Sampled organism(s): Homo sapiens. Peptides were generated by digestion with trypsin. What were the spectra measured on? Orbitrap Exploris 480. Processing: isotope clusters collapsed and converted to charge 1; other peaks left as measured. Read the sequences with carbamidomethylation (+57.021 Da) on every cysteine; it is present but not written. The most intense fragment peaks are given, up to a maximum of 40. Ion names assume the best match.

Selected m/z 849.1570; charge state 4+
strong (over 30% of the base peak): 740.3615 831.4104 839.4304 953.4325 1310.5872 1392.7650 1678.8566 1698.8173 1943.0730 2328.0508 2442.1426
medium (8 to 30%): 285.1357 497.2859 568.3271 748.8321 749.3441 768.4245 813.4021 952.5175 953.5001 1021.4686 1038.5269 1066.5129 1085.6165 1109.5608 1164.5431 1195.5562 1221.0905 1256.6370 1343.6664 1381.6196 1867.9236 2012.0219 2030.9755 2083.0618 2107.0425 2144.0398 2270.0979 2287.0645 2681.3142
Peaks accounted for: 740.36 y(7), 839.43 y(8), 952.52 y(9), 1392.77 y(13), 1164.54 y(21)++, 1221.09 y(22)++, 1256.64 y(23)++, 285.14 b(2), 953.43 b(8), 1066.51 b(9), 1195.56 b(10), 1310.59 b(11), 1381.62 b(12), 748.83 b(13)++, 2442.14 b(21), 1038.53 a(9)
Likeliest peptide: FHEFHSPALEDADFDN[Deamidated]KPMVLLVGQYSTGK (fair, 75%); FHEFHSPALEDADFDNKPMVLLVGQYSTGK picked at isotope +1 (speculative, 10%); another sequence or form (speculative, 15%)
The 1 Da shift has two readings: isotope or deamidation.
Neutral mass: 3392.599 Da